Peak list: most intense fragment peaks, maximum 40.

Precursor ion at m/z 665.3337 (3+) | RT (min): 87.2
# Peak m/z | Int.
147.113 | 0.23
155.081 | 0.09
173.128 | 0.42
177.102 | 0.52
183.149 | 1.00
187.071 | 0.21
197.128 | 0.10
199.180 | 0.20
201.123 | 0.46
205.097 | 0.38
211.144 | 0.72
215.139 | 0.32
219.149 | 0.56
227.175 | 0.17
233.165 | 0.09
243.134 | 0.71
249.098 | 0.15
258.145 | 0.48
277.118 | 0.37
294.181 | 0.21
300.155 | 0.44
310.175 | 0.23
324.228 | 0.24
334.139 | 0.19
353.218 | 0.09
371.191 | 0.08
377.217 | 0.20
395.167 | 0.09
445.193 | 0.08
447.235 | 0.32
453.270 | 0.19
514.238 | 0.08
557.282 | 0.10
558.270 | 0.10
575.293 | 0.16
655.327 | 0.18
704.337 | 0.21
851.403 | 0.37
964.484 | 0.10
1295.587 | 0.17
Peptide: VFPLLESDELFEQHYK - 99%
Share of listed intensity explained: 30% | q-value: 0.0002 | Protein match: Polyadenylate-binding protein, cytoplasmic and nuclear (PAB1, P04147) | Measured neutral mass: 1992.979 Da | Residues the ladder does not order: V1-E6, S7-E9
Peak labels:
mz,ion
147.113,y1
310.175,y2
447.235,y3
575.293,y4
704.337,y5
851.403,y6
964.484,y7
1295.587,y10
557.282,y4-H2O
558.270,y4-NH3
219.149,a2
324.228,internal PLL
395.167,internal EQH
445.193,internal LESD
453.270,internal PLLE
655.327,internal PLLESD

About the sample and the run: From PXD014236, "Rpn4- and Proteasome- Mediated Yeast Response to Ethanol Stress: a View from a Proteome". The biological material was derived from Saccharomyces cerevisiae. Sample conditions: medium: YPD. For digestion, trypsin was used. The instrument was Q Exactive HF.